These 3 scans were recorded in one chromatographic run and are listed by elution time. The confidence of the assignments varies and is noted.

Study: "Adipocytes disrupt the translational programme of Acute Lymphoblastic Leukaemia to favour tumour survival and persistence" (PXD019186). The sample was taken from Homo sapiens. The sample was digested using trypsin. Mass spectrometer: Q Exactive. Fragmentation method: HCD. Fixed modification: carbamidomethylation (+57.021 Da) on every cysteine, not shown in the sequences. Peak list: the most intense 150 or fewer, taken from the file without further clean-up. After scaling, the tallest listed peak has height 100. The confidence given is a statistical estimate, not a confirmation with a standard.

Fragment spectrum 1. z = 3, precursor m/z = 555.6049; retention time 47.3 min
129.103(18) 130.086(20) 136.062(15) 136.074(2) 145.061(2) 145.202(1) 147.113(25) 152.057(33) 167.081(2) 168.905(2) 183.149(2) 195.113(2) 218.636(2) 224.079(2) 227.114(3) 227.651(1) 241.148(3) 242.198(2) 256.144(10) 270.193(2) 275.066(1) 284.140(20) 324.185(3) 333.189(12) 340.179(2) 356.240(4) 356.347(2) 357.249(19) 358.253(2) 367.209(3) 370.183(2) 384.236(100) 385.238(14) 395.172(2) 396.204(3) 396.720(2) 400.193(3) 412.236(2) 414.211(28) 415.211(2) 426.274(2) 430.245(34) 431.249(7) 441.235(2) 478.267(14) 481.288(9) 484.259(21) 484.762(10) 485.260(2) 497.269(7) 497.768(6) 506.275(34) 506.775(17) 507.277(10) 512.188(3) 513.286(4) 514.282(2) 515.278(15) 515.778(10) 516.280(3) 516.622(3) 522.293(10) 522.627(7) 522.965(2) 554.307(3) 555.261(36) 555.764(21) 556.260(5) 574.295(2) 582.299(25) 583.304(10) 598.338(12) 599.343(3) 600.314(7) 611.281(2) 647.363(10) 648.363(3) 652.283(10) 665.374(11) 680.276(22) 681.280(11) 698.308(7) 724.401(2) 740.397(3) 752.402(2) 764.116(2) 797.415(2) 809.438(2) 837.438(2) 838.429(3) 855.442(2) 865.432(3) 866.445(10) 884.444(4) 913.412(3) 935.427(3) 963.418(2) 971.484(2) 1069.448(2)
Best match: RINPPSSGGTSSS(ph)PIK, probability 0.85; alternatively RINPPSSGGTSS(ph)SPIK, probability 0.10
The doubt is over which residue is modified.
Precursor mass error: -0.1 ppm | Source protein: POU domain, class 2, transcription factor 1 (POU2F1, P14859) | Position in protein: 436-451
Ions assigned, assuming the first:
384.236 → b3
147.113 → y1
130.086 → y1-NH3
357.249 → y3
129.103 → y1-H2O
385.238 → b3 M+1
333.189 → b6++
665.374 → b6
866.445 → b9
647.363 → b6-H2O
481.288 → b4
698.308 → y6
356.240 → a3
913.412 → y9
241.148 → b4++
324.185 → b6-H2O++
367.209 → b3-NH3
648.363 → b6-H2O M+1
752.402 → b7
270.193 → b2
809.438 → b8
358.253 → y3 M+1
1069.448 → y11-H2O
145.061 → SG internal
611.281 → y5
426.274 → y4-H3PO4
242.198 → a2
195.113 → PP internal

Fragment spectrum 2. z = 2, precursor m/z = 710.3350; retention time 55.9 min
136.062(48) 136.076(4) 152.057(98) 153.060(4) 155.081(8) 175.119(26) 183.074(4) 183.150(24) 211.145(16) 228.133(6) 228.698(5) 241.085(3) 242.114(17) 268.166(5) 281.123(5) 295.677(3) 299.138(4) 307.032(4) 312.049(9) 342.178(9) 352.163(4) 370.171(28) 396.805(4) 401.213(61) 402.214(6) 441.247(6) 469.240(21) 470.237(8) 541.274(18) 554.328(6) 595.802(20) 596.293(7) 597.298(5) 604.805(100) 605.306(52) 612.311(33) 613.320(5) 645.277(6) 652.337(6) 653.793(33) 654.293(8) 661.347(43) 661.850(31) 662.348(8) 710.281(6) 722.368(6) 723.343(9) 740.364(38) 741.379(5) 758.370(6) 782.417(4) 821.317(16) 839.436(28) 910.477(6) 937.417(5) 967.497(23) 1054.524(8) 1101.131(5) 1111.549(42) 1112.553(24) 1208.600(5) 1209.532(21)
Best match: LPGSGAVQAAS(ph)PER, probability 0.99
Precursor mass error: -0.0 ppm | Source protein: Threonylcarbamoyl-AMP synthase (YRDC, Q86U90) | Position in protein: 50-63
Ions assigned:
604.805 → y13-H3PO4++
401.213 → y3
605.306 → y13-H3PO4++ M+1
661.347 → parent-H3PO4++
1111.549 → y12-H3PO4
740.364 → y7-H3PO4
653.793 → y13++
612.311 → y6-H3PO4
661.850 → parent-H3PO4++ M+1
370.171 → PGSGA internal
839.436 → y8-H3PO4
175.119 → y1
1112.553 → y12-H3PO4 M+1
183.150 → a2
967.497 → y10-H3PO4
1209.532 → y12
469.240 → PGSGAV internal
541.274 → y5-H3PO4
242.114 → PGS internal
211.145 → b2
821.317 → y7-NH3
155.081 → PG internal
654.293 → y13++ M+1
470.237 → y4-H3PO4
662.348 → parent-H3PO4++ M+2
1054.524 → y11-H3PO4
228.133 → VQ internal
645.277 → y13-NH3++
910.477 → y9-H3PO4
402.214 → y3 M+1
1208.600 → y13-H3PO4
937.417 → y8
268.166 → b3
613.320 → y6-H3PO4 M+1
299.138 → PGSG internal

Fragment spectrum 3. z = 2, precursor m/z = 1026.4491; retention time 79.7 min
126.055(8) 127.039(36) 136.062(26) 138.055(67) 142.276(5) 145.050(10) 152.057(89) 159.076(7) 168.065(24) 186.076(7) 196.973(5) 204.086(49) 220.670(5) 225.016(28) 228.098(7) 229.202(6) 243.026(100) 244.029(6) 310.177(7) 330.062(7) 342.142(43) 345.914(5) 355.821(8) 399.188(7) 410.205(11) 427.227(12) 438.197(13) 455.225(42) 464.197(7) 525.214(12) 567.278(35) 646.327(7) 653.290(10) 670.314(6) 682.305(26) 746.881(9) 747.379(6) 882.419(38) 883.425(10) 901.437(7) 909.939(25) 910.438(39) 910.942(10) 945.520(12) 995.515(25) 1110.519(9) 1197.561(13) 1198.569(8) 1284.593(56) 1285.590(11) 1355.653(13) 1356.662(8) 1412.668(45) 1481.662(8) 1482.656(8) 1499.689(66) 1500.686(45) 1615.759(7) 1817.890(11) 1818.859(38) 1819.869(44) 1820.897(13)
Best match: TGS(ph)NISGASSDISLDEQYK, probability 0.75; alternatively T(ph)GSNISGASSDISLDEQYK, probability 0.15
The doubt is over which residue is modified.
Source protein: Oxysterol-binding protein 1 (OSBP, P22059) | Position in protein: 377-395
Ions assigned, assuming the first:
1499.689 → y14
1284.593 → y11
1500.686 → y14 M+1
1412.668 → y13
342.142 → b4-H3PO4
455.225 → b5-H3PO4
882.419 → y7
567.278 → y4
682.305 → y5
995.515 → y8
1197.561 → y10
1355.653 → y12
1285.590 → y11 M+1
883.425 → y7 M+1
1110.519 → y9
1481.662 → y14-H2O
1482.656 → y14-H2O M+1
1356.662 → y12 M+1
1198.569 → y10 M+1
159.076 → b2
228.098 → b3-H3PO4
310.177 → y2
670.314 → b8-H3PO4